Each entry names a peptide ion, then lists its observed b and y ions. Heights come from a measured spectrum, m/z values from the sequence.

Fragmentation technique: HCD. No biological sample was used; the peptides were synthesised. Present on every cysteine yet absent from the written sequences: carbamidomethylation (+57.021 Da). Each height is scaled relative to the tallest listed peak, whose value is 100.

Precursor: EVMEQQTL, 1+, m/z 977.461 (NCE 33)
- 132.102:17 <y1>
- 229.118:100 <b2>
- 233.150:26 <y2>
- 360.159:37 <b3>
- 361.208:7 <y3>
- 489.201:32 <b4>
- 617.260:26 <b5>
- 745.319:17 <b6>

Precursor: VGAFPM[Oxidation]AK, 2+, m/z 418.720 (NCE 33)
- 147.113:11 <y1>
- 157.097:41 <b2>
- 218.150:9 <y2>
- 228.134:13 <b3>
- 231.623:2 <y4^2+>
- 305.157:2 <y5^2+>
- 365.185:9 <y3>
- 462.238:100 <y4>
- 609.307:16 <y5>
- 680.344:8 <y6>
- 737.365:34 <y7>

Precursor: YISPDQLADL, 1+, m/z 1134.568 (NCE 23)
- 364.187:3 <b3>
- 559.309:7 <y5>
- 576.266:2 <b5>
- 704.325:21 <b6>
- 771.388:100 <y7>
- 817.409:54 <b7>
- 858.420:83 <y8>
- 888.446:48 <b8>
- 1003.473:49 <b9>

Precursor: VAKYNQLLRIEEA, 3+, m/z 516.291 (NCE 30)
- 171.113:21 <b2>
- 219.098:6 <y2>
- 288.661:4 <b5^2+>
- 299.208:6 <b3>
- 348.140:2 <y3>
- 352.690:13 <b6^2+>
- 409.232:6 <b7^2+>
- 462.271:10 <b4>
- 543.825:18 <b9^2+>
- 576.314:7 <b5>
- 617.325:23 <y5>
- 664.888:41 <b11^2+>
- 688.880:26 <y11^2+>
- 704.373:29 <b6>
- 724.399:50 <y12^2+>
- 729.409:52 <b12^2+>
- 730.409:100 <y6>
- 817.457:5 <b7>
- 843.493:29 <y7>
- 930.541:2 <b8>
- 971.552:4 <y8>
- 1085.595:2 <y9>
- 1248.658:7 <y10>

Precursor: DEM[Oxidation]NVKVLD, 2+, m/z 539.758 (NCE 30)
- 134.045:59 <y1>
- 245.077:31 <b2>
- 247.129:66 <y2>
- 367.163:9 <b6^2+>
- 392.112:19 <b3>
- 416.697:15 <b7^2+>
- 417.723:16 <y7^2+>
- 473.239:15 <b8^2+>
- 474.292:48 <y4>
- 506.155:15 <b4>
- 573.361:15 <y5>
- 605.224:52 <b5>
- 687.404:26 <y6>
- 733.319:20 <b6>
- 832.387:100 <b7>
- 834.439:29 <y7>
- 945.471:19 <b8>

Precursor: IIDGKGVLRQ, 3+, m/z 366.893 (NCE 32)
- 147.076:20 <y1>
- 227.175:2 <b2>
- 303.178:5 <y2>
- 342.208:3 <b7^2+>
- 350.727:8 <y6^2+>
- 379.238:10 <y7^2+>
- 416.262:15 <y3>
- 436.751:15 <y8^2+>
- 493.293:5 <y9^2+>
- 515.330:11 <y4>
- 572.352:100 <y5>
- 700.446:4 <y6>
- 757.468:15 <y7>
- 872.495:10 <y8>

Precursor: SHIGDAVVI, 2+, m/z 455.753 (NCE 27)
- 132.102:37 <y1>
- 225.098:8 <b2>
- 231.170:27 <y2>
- 338.182:8 <b3>
- 340.672:2 <b7^2+>
- 395.204:2 <b4>
- 510.231:6 <b5>
- 581.268:45 <b6>
- 680.336:100 <b7>
- 779.405:27 <b8>

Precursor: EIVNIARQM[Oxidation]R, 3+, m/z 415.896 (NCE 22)
- 175.119:6 <y1>
- 243.134:3 <b2>
- 303.661:3 <y4^2+>
- 339.179:26 <y5^2+>
- 395.721:24 <y6^2+>
- 452.743:100 <y7^2+>
- 502.277:88 <y8^2+>
- 558.819:3 <y9^2+>